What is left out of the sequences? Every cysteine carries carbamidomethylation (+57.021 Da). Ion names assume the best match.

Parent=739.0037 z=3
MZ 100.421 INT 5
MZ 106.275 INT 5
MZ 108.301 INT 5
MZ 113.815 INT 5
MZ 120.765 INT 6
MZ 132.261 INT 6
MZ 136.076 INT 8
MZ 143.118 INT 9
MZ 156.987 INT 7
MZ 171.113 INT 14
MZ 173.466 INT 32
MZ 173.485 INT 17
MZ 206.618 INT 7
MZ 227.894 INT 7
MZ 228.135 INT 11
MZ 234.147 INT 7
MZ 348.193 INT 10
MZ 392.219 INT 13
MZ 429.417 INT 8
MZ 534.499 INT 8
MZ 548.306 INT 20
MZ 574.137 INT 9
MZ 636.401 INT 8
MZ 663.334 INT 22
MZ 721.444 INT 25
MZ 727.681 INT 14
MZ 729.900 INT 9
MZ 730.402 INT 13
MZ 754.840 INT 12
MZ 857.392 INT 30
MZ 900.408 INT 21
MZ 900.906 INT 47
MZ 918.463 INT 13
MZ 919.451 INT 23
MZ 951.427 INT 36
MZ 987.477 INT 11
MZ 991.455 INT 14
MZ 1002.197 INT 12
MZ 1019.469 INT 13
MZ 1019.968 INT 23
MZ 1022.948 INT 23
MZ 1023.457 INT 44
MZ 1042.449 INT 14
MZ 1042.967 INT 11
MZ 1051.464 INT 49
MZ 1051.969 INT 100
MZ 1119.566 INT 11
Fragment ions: 234.147 -> y2 +SK | 392.219 -> y4 +SA | 548.306 -> y6 +GV | 663.334 -> y7 +D | 754.840 -> y14++ | 900.408 -> y17++ +SGF | 1022.948 -> y20++ +GST | 1051.464 -> y21++ +G | 171.113 -> b2 +LG | 228.135 -> b3 +G | 1019.469 -> y21-CH4SO++ | 1042.449 -> y21-H2O++ | 143.118 -> a2 | 1019.968 -> y21-CH4SO++ 13C | 1023.457 -> y20++ 13C | 1051.969 -> y21++ 13C
Candidate: LGGSTSGFHFGEDM(+15.99)LDGVSASK (prob. 90%)
Modifications: oxidation on M14 | Matched intensity: 48% | Bonds covered: 9 of 21 | Protein's organism: Schizosaccharomyces japonicus | Precursor neutral mass: 2213.989 Da | Order not fixed by the main ion series: S4-T5, S6-F8, H9-L15, G17-V18, S19-A20, S21-K22

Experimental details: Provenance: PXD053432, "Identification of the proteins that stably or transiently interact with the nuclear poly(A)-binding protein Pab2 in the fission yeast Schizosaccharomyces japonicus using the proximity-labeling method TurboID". The sample originates from Schizosaccharomyces japonicus. Experimental condition: material: vegetative cells; genotype: Pab2-TurboID fusion; treatment: bait: Pab2-TurboID proximity labeling; extract: streptavidin enrichment of biotinylated proteins. Enzyme: trypsin. These are HCD spectra acquired on Orbitrap Fusion.